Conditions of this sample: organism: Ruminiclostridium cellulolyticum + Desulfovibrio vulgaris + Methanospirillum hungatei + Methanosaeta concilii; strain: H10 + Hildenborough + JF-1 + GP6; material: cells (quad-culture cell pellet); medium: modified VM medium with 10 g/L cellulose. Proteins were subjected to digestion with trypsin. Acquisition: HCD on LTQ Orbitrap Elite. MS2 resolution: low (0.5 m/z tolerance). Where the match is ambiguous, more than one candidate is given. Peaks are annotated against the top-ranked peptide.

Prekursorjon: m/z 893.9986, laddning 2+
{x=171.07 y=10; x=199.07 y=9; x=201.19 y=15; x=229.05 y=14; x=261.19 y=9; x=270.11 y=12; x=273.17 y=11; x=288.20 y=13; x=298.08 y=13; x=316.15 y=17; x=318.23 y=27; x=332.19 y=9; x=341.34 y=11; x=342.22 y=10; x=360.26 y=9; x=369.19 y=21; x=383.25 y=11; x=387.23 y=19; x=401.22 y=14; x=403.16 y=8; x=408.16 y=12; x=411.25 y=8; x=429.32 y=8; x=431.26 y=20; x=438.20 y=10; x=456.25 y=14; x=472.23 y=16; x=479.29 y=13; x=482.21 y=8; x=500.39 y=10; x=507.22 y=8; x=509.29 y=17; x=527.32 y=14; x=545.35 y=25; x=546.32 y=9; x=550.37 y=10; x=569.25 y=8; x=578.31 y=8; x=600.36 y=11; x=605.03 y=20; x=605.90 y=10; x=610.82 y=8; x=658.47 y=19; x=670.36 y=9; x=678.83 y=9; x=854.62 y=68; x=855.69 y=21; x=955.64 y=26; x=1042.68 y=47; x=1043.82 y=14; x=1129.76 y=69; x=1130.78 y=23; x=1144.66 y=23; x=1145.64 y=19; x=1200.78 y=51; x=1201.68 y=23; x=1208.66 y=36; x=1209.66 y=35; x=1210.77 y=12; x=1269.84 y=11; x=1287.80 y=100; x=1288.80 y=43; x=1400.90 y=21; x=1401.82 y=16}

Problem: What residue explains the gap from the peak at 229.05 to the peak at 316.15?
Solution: The match is serine (S): gap 87.10, residue mass 87.03.

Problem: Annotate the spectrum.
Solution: 545.35 is y5, 854.62 is y8 +PVI, 955.64 is y9 +T, 1042.68 is y10 +S, 1129.76 is y11 +S, 1200.78 is y12 +A, 1287.80 is y13 +S, 1400.90 is y14 +L, 229.05 is b2 +VE, 316.15 is b3 +S, 387.23 is b4 +A, 500.39 is b5 +L, 369.19 is b4-18, 569.25 is b6-18, 201.19 is a2, 288.20 is a3 or y2, 658.47 is y6 or b7, 546.32 is y5 M+1, 855.69 is y8 M+1, 1043.82 is y10 M+1, 1130.78 is y11 M+1, 1201.68 is y12 M+1, 1288.80 is y13 M+1, 1401.82 is y14 M+1

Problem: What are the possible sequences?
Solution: VESALSASSTPVIGTVRL, 99%